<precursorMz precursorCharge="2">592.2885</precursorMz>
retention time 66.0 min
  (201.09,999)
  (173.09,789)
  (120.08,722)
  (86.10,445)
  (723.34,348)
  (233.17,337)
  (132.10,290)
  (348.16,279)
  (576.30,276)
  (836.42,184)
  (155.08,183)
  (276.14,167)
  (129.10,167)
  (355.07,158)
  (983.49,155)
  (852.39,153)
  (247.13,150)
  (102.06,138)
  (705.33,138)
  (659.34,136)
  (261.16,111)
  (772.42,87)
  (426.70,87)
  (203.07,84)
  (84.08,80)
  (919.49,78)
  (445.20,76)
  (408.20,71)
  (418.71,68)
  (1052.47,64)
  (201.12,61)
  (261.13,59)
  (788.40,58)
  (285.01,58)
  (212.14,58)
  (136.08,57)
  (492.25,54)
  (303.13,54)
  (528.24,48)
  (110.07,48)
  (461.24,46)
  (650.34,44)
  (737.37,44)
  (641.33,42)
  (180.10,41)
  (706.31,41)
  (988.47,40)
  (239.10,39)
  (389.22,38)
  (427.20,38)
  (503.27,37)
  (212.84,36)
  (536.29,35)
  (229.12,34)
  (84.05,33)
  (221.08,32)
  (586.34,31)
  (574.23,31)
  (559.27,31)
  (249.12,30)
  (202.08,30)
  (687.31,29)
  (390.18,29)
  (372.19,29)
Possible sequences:
1. AEFLM(ox)KNSDL: 99%
Formula: C51H82N12O18S; Calculated mass: 1182.5591 Da; Error: +2.8 ppm; Intensity explained: 80%; Backbone bonds with an ion: 6 of 9; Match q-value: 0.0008; Organism: Homo sapiens; Observed mass: 1182.562 Da
Peaks accounted for: {"132.10": "y1", "247.13": "y2", "576.30": "y5", "723.34": "y6", "836.42": "y7", "418.71": "y7(2+)", "983.49": "y8", "492.25": "y8(2+)", "201.09": "b2", "348.16": "b3", "461.24": "b4", "1052.47": "b9", "229.12": "y2-18", "559.27": "y5-17", "659.34": "y6-64", "705.33": "y6-18", "706.31": "y6-17", "772.42": "y7-64", "919.49": "y8-64", "988.47": "b9-64", "173.09": "a2", "202.08": "int. NS", "203.07": "int. SD", "233.17": "int. FL-28", "261.13": "int. LM(ox)", "261.16": "int. FL", "276.14": "int. M(ox)K", "389.22": "int. LM(ox)K", "390.18": "int. M(ox)KN", "408.20": "int. FLM(ox)", "445.20": "int. KNSD", "503.27": "int. LM(ox)KN", "536.29": "int. FLM(ox)K", "84.05": "imm. E-18", "84.08": "imm. K-17", "86.10": "imm. L/I", "102.06": "imm. E", "120.08": "imm. F"}

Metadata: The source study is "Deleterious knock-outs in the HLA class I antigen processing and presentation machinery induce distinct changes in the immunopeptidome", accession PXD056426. The sample originates from Homo sapiens. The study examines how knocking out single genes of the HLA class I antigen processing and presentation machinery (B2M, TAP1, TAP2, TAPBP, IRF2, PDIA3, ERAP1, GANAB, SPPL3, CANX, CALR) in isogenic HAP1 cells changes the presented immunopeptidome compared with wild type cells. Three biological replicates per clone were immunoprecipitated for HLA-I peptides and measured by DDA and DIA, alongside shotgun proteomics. Sample conditions: strain: HAP1; material: cultured cells; extract: HLA class I immunopeptides (W6/32 immunoprecipitation). The experiment did not involve protease digestion of the sample. Spectra were acquired by HCD fragmentation; the instrument was Q Exactive HF.